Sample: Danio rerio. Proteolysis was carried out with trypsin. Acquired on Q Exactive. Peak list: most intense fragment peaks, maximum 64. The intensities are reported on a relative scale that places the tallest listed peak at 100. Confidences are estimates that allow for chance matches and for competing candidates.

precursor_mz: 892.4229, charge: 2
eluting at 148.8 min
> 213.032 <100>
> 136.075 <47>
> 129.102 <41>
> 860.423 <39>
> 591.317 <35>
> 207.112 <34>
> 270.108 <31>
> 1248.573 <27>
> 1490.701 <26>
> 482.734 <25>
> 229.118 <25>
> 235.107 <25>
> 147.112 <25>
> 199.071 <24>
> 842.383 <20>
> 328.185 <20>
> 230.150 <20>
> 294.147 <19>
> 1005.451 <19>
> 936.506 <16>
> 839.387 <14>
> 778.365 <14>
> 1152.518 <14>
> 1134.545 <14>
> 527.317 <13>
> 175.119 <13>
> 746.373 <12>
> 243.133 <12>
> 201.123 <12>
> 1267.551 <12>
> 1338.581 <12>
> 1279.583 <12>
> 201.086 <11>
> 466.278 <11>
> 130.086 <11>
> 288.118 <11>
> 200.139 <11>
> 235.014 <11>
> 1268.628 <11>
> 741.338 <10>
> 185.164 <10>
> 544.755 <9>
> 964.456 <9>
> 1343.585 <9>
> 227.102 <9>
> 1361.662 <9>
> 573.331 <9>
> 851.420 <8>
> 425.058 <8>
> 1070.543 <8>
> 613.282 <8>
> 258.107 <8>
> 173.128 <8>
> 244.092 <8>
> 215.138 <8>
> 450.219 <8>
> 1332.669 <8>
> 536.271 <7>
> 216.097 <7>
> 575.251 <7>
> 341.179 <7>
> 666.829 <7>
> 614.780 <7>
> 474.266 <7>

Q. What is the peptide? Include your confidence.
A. IDVIDEERYDLEM[+15.9949]K, probability 99%

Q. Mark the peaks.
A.
147.112	y1
294.147	y2
536.271	y4
614.780	y9^2
1343.585	y10
778.365	y12^2
229.118	b2
328.185	b3
1248.573	b10
1361.662	b11
1490.701	b12
129.102	y1-18
130.086	y1-17
230.150	y2-64
1279.583	y10-64
746.373	y12-64^2
201.123	a2
860.423	precursor-64^2
136.075	Y immonium

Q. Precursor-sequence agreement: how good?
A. Taking 892.4246 as the calculated m/z, the error equals -1.9 ppm.

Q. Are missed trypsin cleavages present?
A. Count: 1. Location: after R8.